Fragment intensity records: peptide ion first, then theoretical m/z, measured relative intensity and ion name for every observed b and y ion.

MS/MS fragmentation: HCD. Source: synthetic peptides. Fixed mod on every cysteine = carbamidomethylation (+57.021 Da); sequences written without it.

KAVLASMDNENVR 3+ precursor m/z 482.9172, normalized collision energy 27
mz 746.343 intensity 999 (y6) / mz 570.361 intensity 909 (b6) / mz 631.316 intensity 679 (y5) / mz 483.329 intensity 559 (b5) / mz 388.230 intensity 500 (y3)
mz 517.273 intensity 410 (y4) / mz 412.292 intensity 300 (b4) / mz 816.428 intensity 240 (b8) / mz 175.119 intensity 190 (y1) / mz 701.401 intensity 160 (b7)
mz 274.187 intensity 130 (y2) / mz 299.208 intensity 130 (b3) / mz 877.383 intensity 120 (y7) / mz 930.471 intensity 80 (b9) / mz 316.162 intensity 60 (y5 2+)
mz 439.195 intensity 60 (y7 2+) / mz 964.415 intensity 40 (y8) / mz 373.675 intensity 30 (y6 2+) / mz 482.711 intensity 30 (y8 2+) / mz 530.261 intensity 30 (b10 2+)
mz 200.139 intensity 20 (b2) / mz 408.718 intensity 10 (b8 2+)

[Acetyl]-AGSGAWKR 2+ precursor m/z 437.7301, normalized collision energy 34
mz 617.352 intensity 999 (y5) / mz 761.405 intensity 999 (y7) / mz 381.206 intensity 669 (y7 2+) / mz 352.696 intensity 619 (y6 2+) / mz 175.119 intensity 599 (y1)
mz 489.293 intensity 589 (y3) / mz 309.180 intensity 569 (y5 2+) / mz 171.076 intensity 420 (b2) / mz 704.384 intensity 340 (y6) / mz 560.330 intensity 310 (y4)
mz 303.214 intensity 270 (y2) / mz 280.669 intensity 140 (y4 2+) / mz 315.130 intensity 140 (b4) / mz 258.108 intensity 80 (b3) / mz 386.167 intensity 60 (b5)

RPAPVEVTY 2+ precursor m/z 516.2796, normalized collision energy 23
mz 749.430 intensity 999 (b7) / mz 283.129 intensity 699 (y2) / mz 425.743 intensity 599 (b8 2+) / mz 850.478 intensity 559 (b8) / mz 182.081 intensity 420 (y1)
mz 650.362 intensity 380 (b6) / mz 375.219 intensity 250 (b7 2+) / mz 521.319 intensity 70 (b5) / mz 325.685 intensity 50 (b6 2+) / mz 382.197 intensity 40 (y3)
mz 254.161 intensity 30 (b2) / mz 325.198 intensity 20 (b3) / mz 511.240 intensity 20 (y4) / mz 707.361 intensity 20 (y6) / mz 778.398 intensity 10 (y7)

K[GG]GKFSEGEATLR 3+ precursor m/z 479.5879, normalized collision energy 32
mz 460.288 intensity 999 (y4) / mz 646.352 intensity 959 (y6) / mz 389.251 intensity 529 (y3) / mz 589.330 intensity 320 (y5) / mz 175.119 intensity 300 (y1)
mz 662.362 intensity 290 (b5) / mz 862.427 intensity 210 (y8) / mz 597.809 intensity 180 (y11 2+) / mz 791.405 intensity 180 (b6) / mz 288.203 intensity 160 (y2)
mz 775.394 intensity 110 (y7) / mz 1009.495 intensity 110 (y9) / mz 396.206 intensity 90 (b6 2+) / mz 575.330 intensity 80 (b4) / mz 848.426 intensity 60 (b7)
mz 569.299 intensity 50 (y10 2+) / mz 300.167 intensity 40 (b2) / mz 489.238 intensity 40 (b8 2+)

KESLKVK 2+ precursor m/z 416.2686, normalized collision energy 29
mz 574.392 intensity 999 (y5) / mz 258.145 intensity 420 (b2) / mz 147.113 intensity 290 (y1) / mz 345.177 intensity 120 (b3) / mz 487.360 intensity 110 (y4)
mz 685.424 intensity 110 (b6) / mz 703.435 intensity 30 (y6)

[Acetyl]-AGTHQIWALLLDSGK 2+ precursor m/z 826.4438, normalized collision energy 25
mz 650.326 intensity 999 (b6) / mz 690.885 intensity 849 (y12 2+) / mz 537.242 intensity 839 (b5) / mz 1002.562 intensity 819 (y9) / mz 291.166 intensity 669 (y3)
mz 409.183 intensity 579 (b4) / mz 406.193 intensity 509 (y4) / mz 1115.646 intensity 480 (y10) / mz 816.483 intensity 450 (y8) / mz 1243.704 intensity 440 (y11)
mz 519.277 intensity 410 (y5) / mz 1020.526 intensity 410 (b9) / mz 632.361 intensity 370 (y6) / mz 769.920 intensity 370 (y14 2+) / mz 907.442 intensity 370 (b8)
mz 836.405 intensity 280 (b7) / mz 1133.610 intensity 260 (b10) / mz 745.445 intensity 220 (y7) / mz 204.134 intensity 190 (y2) / mz 1361.721 intensity 190 (b12)
mz 147.113 intensity 160 (y1) / mz 741.409 intensity 150 (y13 2+) / mz 1246.694 intensity 110 (b11) / mz 272.124 intensity 80 (b3) / mz 1380.763 intensity 70 (y12)
mz 567.309 intensity 60 (b10 2+) / mz 510.767 intensity 50 (b9 2+) / mz 623.851 intensity 30 (b11 2+) / mz 454.225 intensity 20 (b8 2+) / mz 171.076 intensity 10 (b2)

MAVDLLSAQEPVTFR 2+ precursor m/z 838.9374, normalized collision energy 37
mz 1034.526 intensity 999 (y9) / mz 619.356 intensity 659 (y5) / mz 203.085 intensity 470 (b2) / mz 1147.611 intensity 470 (y10) / mz 947.495 intensity 320 (y8)
mz 417.180 intensity 240 (b4) / mz 876.457 intensity 240 (y7) / mz 1375.722 intensity 190 (y12) / mz 175.119 intensity 170 (y1) / mz 748.399 intensity 160 (y6)
mz 1260.695 intensity 140 (y11) / mz 302.153 intensity 90 (b3) / mz 423.235 intensity 80 (y3) / mz 322.187 intensity 70 (y2) / mz 530.264 intensity 60 (b5)
mz 730.380 intensity 40 (b7) / mz 1474.790 intensity 30 (y13)

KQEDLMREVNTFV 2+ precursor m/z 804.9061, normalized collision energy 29
mz 672.832 intensity 999 (b11 2+) / mz 746.367 intensity 833 (b12 2+) / mz 622.309 intensity 416 (b10 2+) / mz 1352.651 intensity 333 (y11) / mz 265.155 intensity 292 (y2)
mz 1129.567 intensity 292 (b9) / mz 1108.582 intensity 250 (y9) / mz 565.287 intensity 208 (b9 2+) / mz 501.230 intensity 167 (b4) / mz 1480.710 intensity 167 (y12)
mz 118.086 intensity 125 (y1) / mz 257.161 intensity 125 (b2) / mz 614.314 intensity 125 (b5) / mz 864.457 intensity 125 (y7) / mz 995.498 intensity 125 (y8)
mz 1223.609 intensity 125 (y10) / mz 1243.610 intensity 125 (b10) / mz 386.203 intensity 83 (b3) / mz 515.753 intensity 83 (b8 2+) / mz 901.456 intensity 83 (b7)
mz 480.245 intensity 42 (y4)

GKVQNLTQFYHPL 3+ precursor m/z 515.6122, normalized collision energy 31
mz 229.155 intensity 999 (y2) / mz 676.345 intensity 872 (y5) / mz 527.294 intensity 786 (b5) / mz 804.404 intensity 723 (y6) / mz 366.214 intensity 531 (y3)
mz 640.378 intensity 531 (b6) / mz 186.124 intensity 489 (b2) / mz 371.216 intensity 468 (b7 2+) / mz 529.277 intensity 425 (y4) / mz 132.102 intensity 298 (y1)
mz 905.452 intensity 298 (y7) / mz 413.251 intensity 213 (b4) / mz 285.192 intensity 149 (b3) / mz 741.425 intensity 128 (b7) / mz 320.692 intensity 106 (b6 2+)
mz 338.676 intensity 106 (y5 2+) / mz 869.484 intensity 106 (b8) / mz 264.150 intensity 85 (b5 2+) / mz 402.706 intensity 64 (y6 2+) / mz 453.229 intensity 64 (y7 2+)
mz 1132.579 intensity 21 (y9)